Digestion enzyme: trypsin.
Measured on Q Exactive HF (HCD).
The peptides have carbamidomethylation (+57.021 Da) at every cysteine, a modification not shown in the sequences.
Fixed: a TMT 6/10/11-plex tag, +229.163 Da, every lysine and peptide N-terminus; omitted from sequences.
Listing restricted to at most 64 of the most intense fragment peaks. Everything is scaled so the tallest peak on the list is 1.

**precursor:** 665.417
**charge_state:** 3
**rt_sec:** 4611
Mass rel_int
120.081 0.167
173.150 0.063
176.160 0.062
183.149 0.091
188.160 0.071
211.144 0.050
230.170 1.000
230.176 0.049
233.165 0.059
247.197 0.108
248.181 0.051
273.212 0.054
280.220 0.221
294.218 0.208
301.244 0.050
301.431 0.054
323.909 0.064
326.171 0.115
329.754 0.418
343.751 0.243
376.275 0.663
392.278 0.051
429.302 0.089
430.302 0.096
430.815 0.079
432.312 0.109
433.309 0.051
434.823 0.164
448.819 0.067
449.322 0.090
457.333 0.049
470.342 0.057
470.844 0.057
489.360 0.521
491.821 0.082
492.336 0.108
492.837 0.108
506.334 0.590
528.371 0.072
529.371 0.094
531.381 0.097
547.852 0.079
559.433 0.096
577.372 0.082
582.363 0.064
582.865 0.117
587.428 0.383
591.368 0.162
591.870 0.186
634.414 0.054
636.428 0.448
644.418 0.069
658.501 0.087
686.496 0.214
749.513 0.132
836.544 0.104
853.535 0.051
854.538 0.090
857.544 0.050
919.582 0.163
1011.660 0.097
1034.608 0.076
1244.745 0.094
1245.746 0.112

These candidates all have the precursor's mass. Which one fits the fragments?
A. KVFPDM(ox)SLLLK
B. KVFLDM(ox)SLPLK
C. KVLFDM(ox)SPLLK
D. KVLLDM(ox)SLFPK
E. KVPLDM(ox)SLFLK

(E)
b and y ion matches: 6 for A, 6 for B, 6 for C, 5 for D and 13 for E.

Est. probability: 0.99
What each peak is:
ion	m/z
immonium F	120.081
internal-PL-CO	183.149
internal-PL	211.144
intact tag	230.170
b1++	294.218
internal-PLD	326.171
b2++	343.751
y1	376.275
b3++	392.278
b4++	448.819
y2	489.360
b5++	506.334
a1	559.433
b1	587.428
y3	636.428
a2	658.501
b2	686.496
y4	749.513
y5	836.544
y6-CH4SO	919.582
b5	1011.660
y7-CH4SO	1034.608
y9-CH4SO	1244.745
y9-CH4SO M+1	1245.746